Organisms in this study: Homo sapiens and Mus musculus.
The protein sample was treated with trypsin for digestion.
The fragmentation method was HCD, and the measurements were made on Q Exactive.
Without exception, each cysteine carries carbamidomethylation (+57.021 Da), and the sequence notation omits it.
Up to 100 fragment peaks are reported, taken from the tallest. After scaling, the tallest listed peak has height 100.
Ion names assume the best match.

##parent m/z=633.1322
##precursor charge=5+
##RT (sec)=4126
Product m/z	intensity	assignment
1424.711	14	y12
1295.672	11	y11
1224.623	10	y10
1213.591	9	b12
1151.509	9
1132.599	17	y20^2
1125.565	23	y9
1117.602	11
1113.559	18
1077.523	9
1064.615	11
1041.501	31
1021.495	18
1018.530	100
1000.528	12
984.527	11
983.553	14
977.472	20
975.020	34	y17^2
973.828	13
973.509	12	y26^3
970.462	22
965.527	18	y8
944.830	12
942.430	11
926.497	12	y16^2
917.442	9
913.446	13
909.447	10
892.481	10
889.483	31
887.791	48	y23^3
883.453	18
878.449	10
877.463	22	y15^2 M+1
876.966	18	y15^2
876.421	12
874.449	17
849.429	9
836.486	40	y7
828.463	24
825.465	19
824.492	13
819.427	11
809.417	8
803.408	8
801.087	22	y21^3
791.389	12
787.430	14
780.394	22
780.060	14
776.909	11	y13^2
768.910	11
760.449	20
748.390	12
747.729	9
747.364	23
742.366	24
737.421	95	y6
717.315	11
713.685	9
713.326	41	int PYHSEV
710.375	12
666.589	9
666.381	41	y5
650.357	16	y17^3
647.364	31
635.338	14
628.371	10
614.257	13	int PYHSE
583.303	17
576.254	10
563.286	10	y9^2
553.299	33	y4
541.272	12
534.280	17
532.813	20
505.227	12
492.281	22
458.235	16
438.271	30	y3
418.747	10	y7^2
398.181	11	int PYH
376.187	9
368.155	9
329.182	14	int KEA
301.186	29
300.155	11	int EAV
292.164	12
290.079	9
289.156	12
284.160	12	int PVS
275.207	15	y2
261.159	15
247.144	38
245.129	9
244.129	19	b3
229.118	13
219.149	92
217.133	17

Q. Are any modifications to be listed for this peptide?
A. No, none to report.

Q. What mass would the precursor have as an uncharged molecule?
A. The neutral mass is 3160.625 Da, from (m/z − 1.00728) × 5.

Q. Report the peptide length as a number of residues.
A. Length: 29 residues.

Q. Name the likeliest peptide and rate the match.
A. TAASGIPYHSEVPVSLKEAVCEVALDYKK
ID confidence: secure, 99%

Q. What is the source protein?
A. Spectrin beta chain, non-erythrocytic 1 (SPTBN1, Q01082, Homo sapiens), residues 2242 to 2270.

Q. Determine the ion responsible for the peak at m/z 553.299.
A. The ion y4 gives the peak at m/z 553.299; it corresponds to the last 4 residues (DYKK), charge 1+.

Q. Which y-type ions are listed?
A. y2, y3, y4, y5, y6, y7, y8, y9, y10, y11, y12, y13, y15, y16, y17, y20, y21, y23 and y26.